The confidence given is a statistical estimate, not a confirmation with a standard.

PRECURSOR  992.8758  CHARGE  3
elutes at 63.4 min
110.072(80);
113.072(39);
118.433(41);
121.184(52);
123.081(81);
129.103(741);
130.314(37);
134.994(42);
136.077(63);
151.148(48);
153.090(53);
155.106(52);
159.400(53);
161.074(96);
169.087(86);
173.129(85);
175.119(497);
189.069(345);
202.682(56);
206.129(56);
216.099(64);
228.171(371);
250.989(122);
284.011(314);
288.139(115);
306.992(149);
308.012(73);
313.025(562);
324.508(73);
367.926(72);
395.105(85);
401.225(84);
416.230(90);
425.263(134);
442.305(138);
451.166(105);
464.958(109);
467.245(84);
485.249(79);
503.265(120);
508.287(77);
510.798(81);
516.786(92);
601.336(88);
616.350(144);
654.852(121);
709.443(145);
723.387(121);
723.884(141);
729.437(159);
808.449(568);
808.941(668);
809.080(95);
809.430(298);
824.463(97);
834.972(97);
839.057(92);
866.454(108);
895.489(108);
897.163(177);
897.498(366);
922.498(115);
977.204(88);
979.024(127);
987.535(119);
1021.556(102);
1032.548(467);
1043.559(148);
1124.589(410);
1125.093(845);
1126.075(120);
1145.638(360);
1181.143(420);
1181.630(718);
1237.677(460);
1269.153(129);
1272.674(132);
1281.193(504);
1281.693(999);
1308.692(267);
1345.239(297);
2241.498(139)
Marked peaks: 175.119 (y1), 425.263 (y3), 824.463 (y6), 895.489 (y7), 1032.548 (y8), 516.786 (y8 2+), 1145.638 (y9), 1308.692 (y10), 654.852 (y10 2+), 723.387 (y11 2+), 808.449 (y13 2+), 922.498 (y15 2+), 979.024 (y16 2+), 1124.589 (y18 2+), 1181.143 (y19 2+), 1237.677 (y20 2+), 1281.193 (y21 2+), 1345.239 (y22 2+), 897.163 (y22 3+), 189.069 (b2), 288.139 (b3), 416.230 (b4), 503.265 (b5), 616.350 (b6), 729.437 (b7), 834.972 (b15 2+), 1272.674 (y21-NH3 2+), 485.249 (b5-H2O), 1125.093 (b20-H2O 2+), 161.074 (a2), 228.171 (int. VK), 442.305 (int. KSLL), 110.072 (imm. H), 136.077 (imm. Y), 723.884 (y11 2+ isotope), 897.498 (y22 3+ isotope), 1281.693 (y21 2+ isotope)
Putative IDs:
#1 GMVKSLLYQILDGIHYLHANWVLHR [0.99]
PTMs: none | Elemental formula: C139H214N38O33S | Calculated monoisotopic mass: 2975.5956 Da | Precursor error: +3.3 ppm | Protein: Cyclin-dependent kinase 8 (CDK8, P49336) | Protein positions: 126-150 | Taxon: Homo sapiens

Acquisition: Sample organism: Homo sapiens. Proteins were cut into peptides with trypsin. Method used for fragmentation: HCD.